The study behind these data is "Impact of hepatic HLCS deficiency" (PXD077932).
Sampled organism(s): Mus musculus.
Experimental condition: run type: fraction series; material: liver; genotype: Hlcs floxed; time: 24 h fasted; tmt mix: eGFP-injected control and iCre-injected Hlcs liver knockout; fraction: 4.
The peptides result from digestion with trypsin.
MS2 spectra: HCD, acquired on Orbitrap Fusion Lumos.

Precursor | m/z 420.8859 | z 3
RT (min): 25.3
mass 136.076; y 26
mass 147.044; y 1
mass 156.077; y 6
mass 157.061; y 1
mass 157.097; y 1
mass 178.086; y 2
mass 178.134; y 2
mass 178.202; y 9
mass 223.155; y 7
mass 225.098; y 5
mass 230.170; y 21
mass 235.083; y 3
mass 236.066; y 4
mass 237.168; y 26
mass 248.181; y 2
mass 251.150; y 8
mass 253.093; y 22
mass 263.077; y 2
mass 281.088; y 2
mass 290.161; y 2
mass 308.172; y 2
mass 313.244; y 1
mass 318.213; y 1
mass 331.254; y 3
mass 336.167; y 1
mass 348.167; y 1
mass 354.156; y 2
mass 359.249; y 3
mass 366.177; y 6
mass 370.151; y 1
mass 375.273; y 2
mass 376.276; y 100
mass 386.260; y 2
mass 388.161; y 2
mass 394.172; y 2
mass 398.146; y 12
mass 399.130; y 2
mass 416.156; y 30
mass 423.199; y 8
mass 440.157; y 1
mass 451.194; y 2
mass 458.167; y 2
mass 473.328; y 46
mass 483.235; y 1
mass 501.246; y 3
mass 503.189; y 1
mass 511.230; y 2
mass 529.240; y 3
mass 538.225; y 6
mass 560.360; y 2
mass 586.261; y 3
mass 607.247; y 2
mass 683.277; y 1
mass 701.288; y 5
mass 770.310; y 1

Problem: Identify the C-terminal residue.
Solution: Lysine, symbol K.

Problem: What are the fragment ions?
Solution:
m/z 376.276: y(1) +K(tmt)
m/z 473.328: y(2) +P
m/z 237.168: y(2)++
m/z 560.360: y(3) +S
m/z 416.156: b(3) +YDH
m/z 529.240: b(4) +L
m/z 586.261: b(5) +G
m/z 701.288: b(6) +D
m/z 359.249: y(1)-NH3
m/z 398.146: b(3)-H2O
m/z 511.230: b(4)-H2O
m/z 683.277: b(6)-H2O
m/z 770.310: b(7)-H2O
m/z 388.161: a(3)
m/z 501.246: a(4)
m/z 223.155: internal HL-CO
m/z 225.098: internal DH-CO
m/z 251.150: internal HL
m/z 253.093: internal DH
m/z 308.172: internal HLG
m/z 366.177: internal DHL
m/z 423.199: internal DHLG
m/z 136.076: imm Y
m/z 230.170: tag ion

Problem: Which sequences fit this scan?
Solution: YDHLGDSPK(tmt) (almost certain)

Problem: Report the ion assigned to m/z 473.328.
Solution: That's y(2) at m/z 473.328, in other words the last 2 residues (PK), charge 1+.

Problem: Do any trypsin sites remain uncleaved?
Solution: None.

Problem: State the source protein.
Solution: NADH-ubiquinone oxidoreductase 75 kDa subunit, mitochondrial (Ndufs1, Q91VD9), residues 442 to 450.